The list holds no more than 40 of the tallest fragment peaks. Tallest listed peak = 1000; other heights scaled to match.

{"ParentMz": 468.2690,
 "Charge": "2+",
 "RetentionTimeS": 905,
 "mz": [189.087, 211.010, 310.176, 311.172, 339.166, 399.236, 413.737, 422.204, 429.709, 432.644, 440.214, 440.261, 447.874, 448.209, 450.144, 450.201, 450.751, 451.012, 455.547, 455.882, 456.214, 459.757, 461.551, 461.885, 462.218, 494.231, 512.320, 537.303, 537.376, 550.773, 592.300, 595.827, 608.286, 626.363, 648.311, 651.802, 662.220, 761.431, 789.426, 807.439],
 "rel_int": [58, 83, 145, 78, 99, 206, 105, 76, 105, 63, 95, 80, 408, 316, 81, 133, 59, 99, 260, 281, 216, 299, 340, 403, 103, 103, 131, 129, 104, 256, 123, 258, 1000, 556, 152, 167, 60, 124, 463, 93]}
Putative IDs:
  RLEINYK: highly likely, 90%
Mods: none
Intensity explained: 26%
Bonds covered: 4 of 6
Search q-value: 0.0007
Protein: Uncharacterized N-acetyltransferase SAV1176 (SAV1176, Q931T2)
Residues: 6-12
Species: Staphylococcus aureus
Peaks accounted for:
m/z 310.176: y2
m/z 537.303: y4
m/z 399.236: b3
m/z 512.320: b4
m/z 626.363: b5
m/z 789.426: b6
m/z 761.431: a6
m/z 459.757: precursor-NH3++

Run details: Origin (species): Staphylococcus aureus. Live cells labelled with biotinylated probes (2 µM) or DMSO, lysed in RIPA, streptavidin enrichment, on-bead trypsin digestion, C18 cleanup; nanoLC C18 60 min gradient, Orbitrap Exploris 480 DDA Top20; Proteome Discoverer 2.5. The protease used was trypsin. Fragmentation: CID.